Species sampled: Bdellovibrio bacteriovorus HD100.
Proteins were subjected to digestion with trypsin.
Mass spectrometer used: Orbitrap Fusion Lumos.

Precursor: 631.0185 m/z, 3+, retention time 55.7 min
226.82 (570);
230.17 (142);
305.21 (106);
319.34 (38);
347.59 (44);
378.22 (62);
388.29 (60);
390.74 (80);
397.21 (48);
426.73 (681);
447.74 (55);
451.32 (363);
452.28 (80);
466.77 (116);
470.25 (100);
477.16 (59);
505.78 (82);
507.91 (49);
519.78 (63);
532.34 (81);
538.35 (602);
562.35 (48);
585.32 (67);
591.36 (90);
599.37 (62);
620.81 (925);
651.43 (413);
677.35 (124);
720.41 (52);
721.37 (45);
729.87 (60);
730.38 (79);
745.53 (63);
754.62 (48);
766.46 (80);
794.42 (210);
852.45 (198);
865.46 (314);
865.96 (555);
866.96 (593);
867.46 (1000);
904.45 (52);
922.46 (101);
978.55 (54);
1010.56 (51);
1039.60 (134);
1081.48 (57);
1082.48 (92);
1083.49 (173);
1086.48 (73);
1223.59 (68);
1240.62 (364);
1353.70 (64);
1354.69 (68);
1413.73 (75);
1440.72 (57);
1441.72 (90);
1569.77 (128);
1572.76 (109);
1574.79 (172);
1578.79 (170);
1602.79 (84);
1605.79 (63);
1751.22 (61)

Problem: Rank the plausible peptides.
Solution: [TMTpro]-FREDSVSDLSK[TMTpro], high, 99%

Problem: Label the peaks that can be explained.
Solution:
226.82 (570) [?];
230.17 (142) [?];
305.21 (106) [tag ion];
319.34 (38) [?];
347.59 (44) [?];
378.22 (62) [?];
388.29 (60) [?];
390.74 (80) [?];
397.21 (48) [?];
426.73 (681) [b4²⁺];
447.74 (55) [?];
451.32 (363) [y1];
452.28 (80) [b1];
466.77 (116) [?];
470.25 (100) [b5²⁺];
477.16 (59) [?];
505.78 (82) [?];
507.91 (49) [?];
519.78 (63) [b6²⁺];
532.34 (81) [?];
538.35 (602) [y2];
562.35 (48) [?];
585.32 (67) [?];
591.36 (90) [b2-NH3];
599.37 (62) [?];
620.81 (925) [b8²⁺];
651.43 (413) [y3];
677.35 (124) [b9²⁺];
720.41 (52) [b3-NH3];
721.37 (45) [?];
729.87 (60) [?];
730.38 (79) [?];
745.53 (63) [?];
754.62 (48) [?];
766.46 (80) [y4];
794.42 (210) [?];
852.45 (198) [b4];
865.46 (314) [?];
865.96 (555) [?];
866.96 (593) [?];
867.46 (1000) [?];
904.45 (52) [?];
922.46 (101) [b5-NH3];
978.55 (54) [?];
1010.56 (51) [?];
1039.60 (134) [y7];
1081.48 (57) [?];
1082.48 (92) [?];
1083.49 (173) [?];
1086.48 (73) [?];
1223.59 (68) [b8-NH3];
1240.62 (364) [b8];
1353.70 (64) [b9];
1354.69 (68) [?];
1413.73 (75) [?];
1440.72 (57) [b10];
1441.72 (90) [b10 iso1];
1569.77 (128) [?];
1572.76 (109) [?];
1574.79 (172) [?];
1578.79 (170) [?];
1602.79 (84) [?];
1605.79 (63) [?];
1751.22 (61) [?]

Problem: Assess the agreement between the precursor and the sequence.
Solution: The calculated m/z equals 631.0187; accordingly, the error equals -0.4 ppm.

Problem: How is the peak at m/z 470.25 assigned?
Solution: mz=470.25; ion=b5²⁺; description=the first 5 residues (FREDS), charge 2+